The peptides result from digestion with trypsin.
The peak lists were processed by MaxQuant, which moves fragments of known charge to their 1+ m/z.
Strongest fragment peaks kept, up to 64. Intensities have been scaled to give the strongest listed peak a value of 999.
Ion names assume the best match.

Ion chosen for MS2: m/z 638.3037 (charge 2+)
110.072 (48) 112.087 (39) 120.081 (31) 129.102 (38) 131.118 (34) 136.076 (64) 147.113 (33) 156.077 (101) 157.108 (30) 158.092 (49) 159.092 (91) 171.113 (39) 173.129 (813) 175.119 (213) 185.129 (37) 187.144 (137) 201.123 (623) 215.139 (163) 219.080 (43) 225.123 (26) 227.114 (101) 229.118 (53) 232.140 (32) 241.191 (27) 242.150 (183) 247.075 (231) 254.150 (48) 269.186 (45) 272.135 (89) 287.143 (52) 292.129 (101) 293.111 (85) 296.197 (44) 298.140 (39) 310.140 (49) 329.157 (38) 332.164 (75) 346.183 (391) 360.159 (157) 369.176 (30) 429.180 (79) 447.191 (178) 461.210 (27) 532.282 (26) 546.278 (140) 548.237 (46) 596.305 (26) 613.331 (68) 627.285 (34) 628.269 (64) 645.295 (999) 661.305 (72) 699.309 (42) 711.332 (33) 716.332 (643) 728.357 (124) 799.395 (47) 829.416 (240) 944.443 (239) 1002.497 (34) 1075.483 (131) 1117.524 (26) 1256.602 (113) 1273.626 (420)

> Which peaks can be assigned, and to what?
{"y1": 175.119, "y2": 232.140, "y3": 346.183, "y4": 461.210, "y5": 548.237, "y6": 645.295, "y7": 716.332, "y8": 829.416, "y9": 944.443, "y10": 1075.483, "b2": 201.123, "b3": 332.164, "b4": 447.191, "b7": 728.357, "y1-H2O": 157.108, "y1-NH3": 158.092, "y3-NH3": 329.157, "y6-H2O": 627.285, "y6-NH3": 628.269, "y7-NH3": 699.309, "b4-H2O": 429.180, "a2": 173.129, "internal IA": 185.129, "internal MD-CO": 219.080, "internal DI": 229.118, "internal MD": 247.075, "internal LMD": 360.159, "R-NH3 immonium": 112.087}

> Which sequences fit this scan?
SLMDIAPSDNGR
Estimated confidence: confident, 99%